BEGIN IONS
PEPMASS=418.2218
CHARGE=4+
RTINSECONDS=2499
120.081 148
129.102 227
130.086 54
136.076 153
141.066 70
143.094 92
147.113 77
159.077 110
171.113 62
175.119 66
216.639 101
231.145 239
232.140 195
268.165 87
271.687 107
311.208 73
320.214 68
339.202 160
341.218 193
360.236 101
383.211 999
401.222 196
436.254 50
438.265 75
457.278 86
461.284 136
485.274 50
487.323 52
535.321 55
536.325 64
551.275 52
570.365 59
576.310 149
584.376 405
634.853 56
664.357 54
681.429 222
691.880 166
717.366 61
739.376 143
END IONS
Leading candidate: TGENFRLIYDTKGR [99%]
Modified residues: none
Chemical formula: C73H116N22O23
Calculated monoisotopic mass: 1668.8584 Da
Intensity explained: 31%
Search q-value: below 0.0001
From protein: Small ribosomal subunit protein eS4 (Rps4x, P62702)
Residues whose order the peaks leave open: T1-G2, F5-I8
Assignments: 175.119 (y1), 232.140 (y2), 360.236 (y3), 461.284 (y4), 231.145 (y4++), 576.310 (y5), 739.376 (y6), 634.853 (y10++), 691.880 (y11++), 159.077 (b2), 141.066 (b2-H2O), 120.081 (imm(F)), 136.076 (imm(Y))
Likely interfering peptide: LKQSLPPGLAVK [z=3] - 147.113 (y1), 457.278 (b4), 487.323 (y5), 570.365 (b5), 584.376 (y6), 681.429 (y7)

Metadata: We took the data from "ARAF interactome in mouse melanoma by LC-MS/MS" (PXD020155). Species of origin: Mus musculus. The sample: strain: NRAS-mutated mouse melanoma cells; material: cultured melanoma cells; medium: HAM F-12 with 10% fetal bovine serum; extract: anti-ARAF immunoprecipitation, on-bead tryptic digest. Digested with trypsin. Instrument and fragmentation method: Q Exactive HF-X, HCD.